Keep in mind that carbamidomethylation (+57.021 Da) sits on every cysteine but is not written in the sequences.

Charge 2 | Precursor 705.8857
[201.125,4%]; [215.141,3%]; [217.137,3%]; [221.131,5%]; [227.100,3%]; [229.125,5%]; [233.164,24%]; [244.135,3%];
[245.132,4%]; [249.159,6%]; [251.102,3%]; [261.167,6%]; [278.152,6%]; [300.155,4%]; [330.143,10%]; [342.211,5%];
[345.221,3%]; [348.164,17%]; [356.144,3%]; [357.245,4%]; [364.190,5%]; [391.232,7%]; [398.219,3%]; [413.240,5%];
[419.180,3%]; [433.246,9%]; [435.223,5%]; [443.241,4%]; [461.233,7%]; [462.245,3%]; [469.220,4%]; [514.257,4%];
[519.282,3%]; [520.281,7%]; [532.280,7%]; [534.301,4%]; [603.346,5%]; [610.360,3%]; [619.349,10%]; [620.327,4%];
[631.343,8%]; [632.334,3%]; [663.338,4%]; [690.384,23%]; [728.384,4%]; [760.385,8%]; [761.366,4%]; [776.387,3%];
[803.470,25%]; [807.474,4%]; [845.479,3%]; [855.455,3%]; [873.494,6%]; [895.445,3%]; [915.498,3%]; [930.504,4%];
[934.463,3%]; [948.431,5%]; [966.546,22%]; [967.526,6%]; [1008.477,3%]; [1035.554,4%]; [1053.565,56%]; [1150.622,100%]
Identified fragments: 278.152 (y2), 391.232 (y3), 520.281 (y4), 619.349 (y5), 690.384 (y6), 803.470 (y7), 966.546 (y8), 1053.565 (y9), 1150.622 (y10), 1035.554 (y9-H2O), 873.494 (b8-H2O), 233.164 (a2), 217.137 (int. LM-CO), 245.132 (int. LM), 251.102 (int. SY), 300.155 (int. AVE), 364.190 (int. SYL), 413.240 (int. LAVE), 435.223 (int. SYLA), 532.280 (int. PSYLA), 631.343 (int. PSYLAV)
Match: FLPSYLAVELMK (firm, 99%)
Calculated mass: 1409.7629 Da
Error: -4.3 ppm
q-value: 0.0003

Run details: The sample material stems from Oncorhynchus mykiss. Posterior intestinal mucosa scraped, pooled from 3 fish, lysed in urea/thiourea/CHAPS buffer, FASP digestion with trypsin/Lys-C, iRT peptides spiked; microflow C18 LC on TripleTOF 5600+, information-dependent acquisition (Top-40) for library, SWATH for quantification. Recorded for this sample: material: posterior intestinal mucosa; treatment: Yersinia ruckeri biotype 2 (A7959-11) bath exposure; time: 3 days post exposure; extract: FASP tryptic digest. The proteins underwent trypsin digestion. Mass spectrometer: TripleTOF 5600.